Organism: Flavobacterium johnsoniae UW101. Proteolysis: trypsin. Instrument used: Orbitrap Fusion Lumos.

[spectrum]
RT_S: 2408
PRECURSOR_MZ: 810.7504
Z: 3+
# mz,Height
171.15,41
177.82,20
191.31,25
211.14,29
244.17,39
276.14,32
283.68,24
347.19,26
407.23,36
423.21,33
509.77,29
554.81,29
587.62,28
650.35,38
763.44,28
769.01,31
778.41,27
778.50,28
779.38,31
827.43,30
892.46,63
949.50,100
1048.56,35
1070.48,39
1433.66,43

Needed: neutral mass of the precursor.
2429.229 Da, from (m/z − 1.00728) × 3.

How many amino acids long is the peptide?
Residues: 20.

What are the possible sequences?
M[Oxidation]KFELNLFQNTVADLKDYPK (confidence 99%)

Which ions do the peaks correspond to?
244.17 y2 +PK, 407.23 y3 +Y, 650.35 y5 +KD, 763.44 y6 +L, 949.50 y8 +AD, 1048.56 y9 +V, 276.14 b2 +M[Oxidation]K, 423.21 b3 +F, 779.38 b6 +ELN, 892.46 b7 +L